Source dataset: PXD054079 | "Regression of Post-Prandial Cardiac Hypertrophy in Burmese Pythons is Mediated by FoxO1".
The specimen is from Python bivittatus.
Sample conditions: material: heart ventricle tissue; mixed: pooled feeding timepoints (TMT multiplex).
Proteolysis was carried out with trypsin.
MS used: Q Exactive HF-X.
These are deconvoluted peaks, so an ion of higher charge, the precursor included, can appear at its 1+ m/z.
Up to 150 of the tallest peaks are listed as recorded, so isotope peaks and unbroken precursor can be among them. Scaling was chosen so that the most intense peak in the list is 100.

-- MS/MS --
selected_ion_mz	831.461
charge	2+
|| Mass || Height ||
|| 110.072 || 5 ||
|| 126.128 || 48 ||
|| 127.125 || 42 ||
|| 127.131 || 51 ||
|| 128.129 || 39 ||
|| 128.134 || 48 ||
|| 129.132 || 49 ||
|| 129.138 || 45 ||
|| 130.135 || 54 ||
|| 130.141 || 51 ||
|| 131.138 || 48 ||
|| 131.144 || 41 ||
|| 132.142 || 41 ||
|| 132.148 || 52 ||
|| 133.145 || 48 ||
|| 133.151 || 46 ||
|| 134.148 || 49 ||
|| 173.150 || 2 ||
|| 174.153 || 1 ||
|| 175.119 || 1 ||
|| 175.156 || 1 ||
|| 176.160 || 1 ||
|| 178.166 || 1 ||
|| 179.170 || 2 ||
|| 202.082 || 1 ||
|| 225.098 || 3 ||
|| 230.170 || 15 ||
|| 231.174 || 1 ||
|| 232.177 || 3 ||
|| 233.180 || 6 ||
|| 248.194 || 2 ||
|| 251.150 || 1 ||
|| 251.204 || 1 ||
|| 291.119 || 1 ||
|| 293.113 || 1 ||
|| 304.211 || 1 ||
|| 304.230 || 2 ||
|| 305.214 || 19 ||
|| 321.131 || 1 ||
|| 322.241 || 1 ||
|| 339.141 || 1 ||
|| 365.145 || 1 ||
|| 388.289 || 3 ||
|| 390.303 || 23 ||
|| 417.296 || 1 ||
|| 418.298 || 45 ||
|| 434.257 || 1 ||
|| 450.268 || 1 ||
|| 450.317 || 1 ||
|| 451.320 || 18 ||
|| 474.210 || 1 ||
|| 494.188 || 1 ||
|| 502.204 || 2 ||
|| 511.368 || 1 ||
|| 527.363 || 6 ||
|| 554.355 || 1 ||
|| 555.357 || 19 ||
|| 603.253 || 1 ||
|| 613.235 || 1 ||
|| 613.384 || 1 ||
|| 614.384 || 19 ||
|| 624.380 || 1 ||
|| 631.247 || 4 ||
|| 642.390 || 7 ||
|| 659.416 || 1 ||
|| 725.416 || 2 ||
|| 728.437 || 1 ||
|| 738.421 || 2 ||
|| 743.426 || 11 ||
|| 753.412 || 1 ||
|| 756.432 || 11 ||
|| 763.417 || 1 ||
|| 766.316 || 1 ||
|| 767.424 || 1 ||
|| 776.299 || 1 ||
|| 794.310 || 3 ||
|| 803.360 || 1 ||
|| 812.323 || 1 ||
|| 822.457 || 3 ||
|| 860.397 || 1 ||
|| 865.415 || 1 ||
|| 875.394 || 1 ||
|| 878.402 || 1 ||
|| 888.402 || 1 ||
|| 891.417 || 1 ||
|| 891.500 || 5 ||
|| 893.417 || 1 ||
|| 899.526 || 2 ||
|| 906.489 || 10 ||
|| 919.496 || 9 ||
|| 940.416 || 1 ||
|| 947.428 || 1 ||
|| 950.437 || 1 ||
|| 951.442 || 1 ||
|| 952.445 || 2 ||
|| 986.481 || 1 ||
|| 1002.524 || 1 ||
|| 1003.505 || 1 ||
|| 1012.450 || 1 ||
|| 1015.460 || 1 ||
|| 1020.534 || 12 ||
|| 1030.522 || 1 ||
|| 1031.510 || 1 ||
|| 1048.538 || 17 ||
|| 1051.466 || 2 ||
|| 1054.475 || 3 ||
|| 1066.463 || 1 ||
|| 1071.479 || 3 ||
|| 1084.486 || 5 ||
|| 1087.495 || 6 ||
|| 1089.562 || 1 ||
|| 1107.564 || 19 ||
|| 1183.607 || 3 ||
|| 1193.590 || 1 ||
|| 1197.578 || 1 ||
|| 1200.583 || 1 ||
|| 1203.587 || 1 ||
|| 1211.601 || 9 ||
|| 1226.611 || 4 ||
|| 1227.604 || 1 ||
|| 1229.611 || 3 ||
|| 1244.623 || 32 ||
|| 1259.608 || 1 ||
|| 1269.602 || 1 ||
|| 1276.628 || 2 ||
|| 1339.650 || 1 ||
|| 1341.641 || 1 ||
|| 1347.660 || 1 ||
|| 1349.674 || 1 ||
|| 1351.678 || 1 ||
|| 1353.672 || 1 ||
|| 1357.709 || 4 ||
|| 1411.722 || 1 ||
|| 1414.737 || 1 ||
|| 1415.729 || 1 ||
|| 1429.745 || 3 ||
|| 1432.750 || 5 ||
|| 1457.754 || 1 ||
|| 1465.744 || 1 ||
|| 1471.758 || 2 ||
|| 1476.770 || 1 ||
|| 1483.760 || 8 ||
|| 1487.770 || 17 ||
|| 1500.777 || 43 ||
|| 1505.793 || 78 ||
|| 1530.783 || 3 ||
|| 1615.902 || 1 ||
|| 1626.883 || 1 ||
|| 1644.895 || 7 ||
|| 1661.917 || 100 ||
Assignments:
m/z 451.320: y1 +K[TMTpro]
m/z 614.384: y2 +Y
m/z 743.426: y3 +E
m/z 906.489: y4 +Y
m/z 1020.534: y5 +N
m/z 1107.564: y6 +S
m/z 1244.623: y7 +H
m/z 418.298: b1 +[TMTpro]-I
m/z 555.357: b2 +H
m/z 642.390: b3 +S
m/z 756.432: b4 +N
m/z 919.496: b5 +Y
m/z 1048.538: b6 +E
m/z 1211.601: b7 +Y
m/z 725.416: y3-H2O
m/z 1002.524: y5-H2O
m/z 1003.505: y5-NH3
m/z 1089.562: y6-H2O
m/z 1226.611: y7-H2O
m/z 624.380: b3-H2O
m/z 738.421: b4-H2O
m/z 1030.522: b6-H2O
m/z 1031.510: b6-NH3
m/z 1193.590: b7-H2O
m/z 390.303: a1
m/z 527.363: a2
m/z 728.437: a4
m/z 891.500: a5
m/z 1183.607: a7
m/z 822.457: p-H2O²⁺
m/z 1661.917: p
m/z 202.082: internal SN
m/z 225.098: internal HS
m/z 293.113: internal YE
m/z 321.131: internal HSN-H2O
m/z 339.141: internal HSN
m/z 365.145: internal SNY
m/z 494.188: internal SNYE
m/z 502.204: internal HSNY
m/z 110.072: immonium H
m/z 305.214: whole tag
m/z 126.128: reporter ion
m/z 127.125: reporter ion
m/z 127.131: reporter ion
m/z 128.129: reporter ion
m/z 128.134: reporter ion
m/z 129.132: reporter ion
m/z 129.138: reporter ion
m/z 130.135: reporter ion
m/z 130.141: reporter ion
m/z 131.138: reporter ion
m/z 131.144: reporter ion
m/z 132.142: reporter ion
m/z 132.148: reporter ion
m/z 133.145: reporter ion
m/z 133.151: reporter ion
m/z 134.148: reporter ion
m/z 1227.604: y7-H2O iso1
Matches:
1. [TMTpro]-IHSNYEYK[TMTpro] (prob. 99%)
PTMs: a TMTpro tag on the N-terminus and a TMTpro tag on K8; Formula: C64[13C]14H118N14[15N]4O21; Share of listed intensity explained: 80%; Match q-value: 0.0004; From protein: Nebulette isoform X1 (NEBL, A0A9F2NVJ8); Protein positions: 296-303; Order not fixed by the main ion series: none